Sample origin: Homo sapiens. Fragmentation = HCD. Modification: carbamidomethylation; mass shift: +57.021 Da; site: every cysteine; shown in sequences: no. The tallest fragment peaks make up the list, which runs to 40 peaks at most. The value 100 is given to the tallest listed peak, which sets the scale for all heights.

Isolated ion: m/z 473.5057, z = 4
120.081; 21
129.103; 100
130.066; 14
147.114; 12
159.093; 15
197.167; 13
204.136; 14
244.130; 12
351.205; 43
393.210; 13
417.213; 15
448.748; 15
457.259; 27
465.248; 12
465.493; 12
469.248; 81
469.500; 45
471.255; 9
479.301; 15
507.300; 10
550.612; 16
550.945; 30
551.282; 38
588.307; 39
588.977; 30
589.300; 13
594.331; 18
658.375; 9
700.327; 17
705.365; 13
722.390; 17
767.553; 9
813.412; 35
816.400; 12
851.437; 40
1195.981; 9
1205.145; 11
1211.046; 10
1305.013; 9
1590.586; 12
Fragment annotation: 147.114 y1 +K, 204.136 y2 +G, 351.205 y3 +F, 479.301 y4 +K, 594.331 y5 +D, 722.390 y6 +Q, 851.437 y7 +E, 550.612 y13^3, 588.307 y14^3 +I, 658.375 b5, 471.255 b7^2 +PW, 129.103 y1-H2O, 705.365 y6-NH3, 417.213 y7-H2O^2, 469.248 precursor-NH3^4, 244.130 internal DK, 120.081 Imm-F, 159.093 Imm-W, 469.500 precursor-NH3^4+i, 550.945 y13^3+i, 551.282 y13^3+2i
Interpretation: KIMREPWVEQDKFGK
Match confidence: 0.99
Chemical formula: C86H135N23O23S
Mass error: +6.1 ppm
Source protein: 4-hydroxyphenylpyruvate dioxygenase (HPD, P32754)
Position in protein: 116-130
Taxon: Homo sapiens
Measured neutral mass: 1889.994 Da
Order not fixed by the main ion series: M3-E5, P6-W7